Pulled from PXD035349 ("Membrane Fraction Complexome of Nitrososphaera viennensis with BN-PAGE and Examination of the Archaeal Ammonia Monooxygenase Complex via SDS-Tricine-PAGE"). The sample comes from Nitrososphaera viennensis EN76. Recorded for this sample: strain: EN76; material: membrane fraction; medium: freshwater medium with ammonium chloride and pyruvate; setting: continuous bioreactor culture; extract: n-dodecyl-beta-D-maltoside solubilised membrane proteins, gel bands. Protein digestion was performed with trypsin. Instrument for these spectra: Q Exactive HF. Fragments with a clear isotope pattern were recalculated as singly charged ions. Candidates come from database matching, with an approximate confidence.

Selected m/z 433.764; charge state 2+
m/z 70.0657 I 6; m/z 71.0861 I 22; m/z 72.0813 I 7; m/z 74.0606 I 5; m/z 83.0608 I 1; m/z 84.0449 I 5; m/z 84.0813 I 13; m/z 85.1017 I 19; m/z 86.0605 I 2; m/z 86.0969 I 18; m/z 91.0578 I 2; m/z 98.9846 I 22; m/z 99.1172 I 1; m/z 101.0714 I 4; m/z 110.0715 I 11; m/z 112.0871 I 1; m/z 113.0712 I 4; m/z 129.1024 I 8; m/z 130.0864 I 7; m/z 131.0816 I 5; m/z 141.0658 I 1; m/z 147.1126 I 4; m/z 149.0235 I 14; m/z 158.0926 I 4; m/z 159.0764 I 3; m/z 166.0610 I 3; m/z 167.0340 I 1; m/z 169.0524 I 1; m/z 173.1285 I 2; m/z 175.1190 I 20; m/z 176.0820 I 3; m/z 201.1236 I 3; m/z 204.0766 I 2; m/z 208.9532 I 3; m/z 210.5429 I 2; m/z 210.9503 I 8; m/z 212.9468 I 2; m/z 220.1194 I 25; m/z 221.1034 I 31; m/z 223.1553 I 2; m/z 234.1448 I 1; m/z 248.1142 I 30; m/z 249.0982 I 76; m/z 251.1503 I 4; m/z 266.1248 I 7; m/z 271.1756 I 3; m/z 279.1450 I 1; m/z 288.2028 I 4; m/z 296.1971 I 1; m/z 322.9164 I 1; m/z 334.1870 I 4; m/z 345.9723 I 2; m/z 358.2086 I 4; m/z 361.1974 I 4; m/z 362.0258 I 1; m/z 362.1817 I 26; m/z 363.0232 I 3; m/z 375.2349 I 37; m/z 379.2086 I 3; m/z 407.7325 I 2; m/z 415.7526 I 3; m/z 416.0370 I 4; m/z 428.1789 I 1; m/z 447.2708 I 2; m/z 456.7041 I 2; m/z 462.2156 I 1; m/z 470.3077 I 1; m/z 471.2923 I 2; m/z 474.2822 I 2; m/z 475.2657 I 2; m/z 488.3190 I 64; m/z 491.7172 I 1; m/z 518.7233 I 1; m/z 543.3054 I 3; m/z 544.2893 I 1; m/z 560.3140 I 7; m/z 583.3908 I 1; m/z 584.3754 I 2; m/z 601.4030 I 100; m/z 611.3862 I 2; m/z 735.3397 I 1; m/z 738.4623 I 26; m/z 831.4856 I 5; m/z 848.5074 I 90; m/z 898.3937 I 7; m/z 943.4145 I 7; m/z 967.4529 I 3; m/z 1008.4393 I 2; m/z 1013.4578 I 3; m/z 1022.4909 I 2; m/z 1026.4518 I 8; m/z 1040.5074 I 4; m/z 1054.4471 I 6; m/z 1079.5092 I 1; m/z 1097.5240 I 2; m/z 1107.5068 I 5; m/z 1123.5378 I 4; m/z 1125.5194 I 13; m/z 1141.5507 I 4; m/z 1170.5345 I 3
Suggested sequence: QHLLSLR
Match confidence: near certain
Elemental formula: C38H67N13O10 | Share of listed intensity explained: 51% | Backbone bonds with an ion: 6 of 6 | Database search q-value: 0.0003 | Source protein: Uncharacterized protein (NVIE_028080, A0A060HKP0) | Residues: 296-302 | Observed mass: 865.513 Da | Order taken from the database: none
Fragment ions:
601.4030: y5+
249.0982: b2-NH3+
488.3190: y4+
375.2349: y3+
248.1142: b2-H2O+
738.4623: y6+
362.1817: b3-NH3+
175.1190: y1+
86.0969: imm L/I
110.0715: imm H
266.1248: b2+
84.0449: imm Q-NH3
158.0926: y1-NH3+
288.2028: y2+
251.1503: internal-HL
101.0714: a1+
361.1974: b3-H2O+
358.2086: y3-NH3+
379.2086: b3+
201.1236: internal-LS
271.1756: y2-NH3+
173.1285: internal-LS-CO
223.1553: internal-HL-CO
475.2657: b4-NH3+
474.2822: b4-H2O+
584.3754: y5-NH3+
471.2923: y4-NH3+
583.3908: y5-H2O+
112.0871: imm R-NH3
470.3077: y4-H2O+